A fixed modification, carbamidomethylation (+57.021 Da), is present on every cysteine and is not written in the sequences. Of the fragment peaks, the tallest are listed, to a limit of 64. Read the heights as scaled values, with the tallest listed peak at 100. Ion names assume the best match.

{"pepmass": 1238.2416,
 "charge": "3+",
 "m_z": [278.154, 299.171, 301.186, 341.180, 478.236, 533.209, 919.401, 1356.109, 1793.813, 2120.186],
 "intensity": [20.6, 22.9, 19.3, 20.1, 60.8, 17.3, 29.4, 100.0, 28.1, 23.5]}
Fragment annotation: 278.15 -> y2 | 299.17 -> b3 | 478.24 -> y4 | 919.40 -> y7 | 1356.11 -> y24^2
Potential peptides:
1. ANLSGANFVQAELSGANFEGANCKETLFMYAEMK 60%

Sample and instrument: Organism: Nitrososphaera viennensis EN76. Recorded for this sample: strain: EN76; material: cells; treatment: copper limitation (TETA chelator); time: 13 days; extract: TRIzol protein extract. Cleaved with trypsin. Mass spectrometer: Q Exactive Plus. Peaks come from MaxQuant's processed lists, in which most multiply charged fragments are given as 1+.